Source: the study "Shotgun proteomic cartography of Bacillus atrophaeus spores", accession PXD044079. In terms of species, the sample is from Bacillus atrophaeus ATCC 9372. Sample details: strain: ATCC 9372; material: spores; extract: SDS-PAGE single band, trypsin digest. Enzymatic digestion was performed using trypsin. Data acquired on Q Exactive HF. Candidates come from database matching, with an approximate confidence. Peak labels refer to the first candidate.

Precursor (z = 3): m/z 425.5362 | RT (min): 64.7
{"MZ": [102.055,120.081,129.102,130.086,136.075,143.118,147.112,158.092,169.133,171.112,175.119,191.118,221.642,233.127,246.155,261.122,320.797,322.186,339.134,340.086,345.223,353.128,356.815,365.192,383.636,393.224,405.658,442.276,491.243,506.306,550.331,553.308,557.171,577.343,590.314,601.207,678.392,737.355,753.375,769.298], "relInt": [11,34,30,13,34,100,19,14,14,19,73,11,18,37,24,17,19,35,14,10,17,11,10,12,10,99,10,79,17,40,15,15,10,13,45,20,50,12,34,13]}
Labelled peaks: 175.119 -> y1 +R; 322.186 -> y2 +F; 393.224 -> y3 +A; 506.306 -> y4 +I; 577.343 -> y5 +A; 601.207 -> b6; 769.298 -> b8 +PA; 158.092 -> y1-NH3; 120.081 -> imm(F)
Sequences that fit:
1. SGTTTEPAIAFR and an aluminium ion in place of three protons (+23.958 Da), position not fixed by the fragments | 90%
From protein: Glucose-6-phosphate isomerase (pgi, A0ABM5M0D8)
Protein positions: 145-156
Species: Bacillus atrophaeus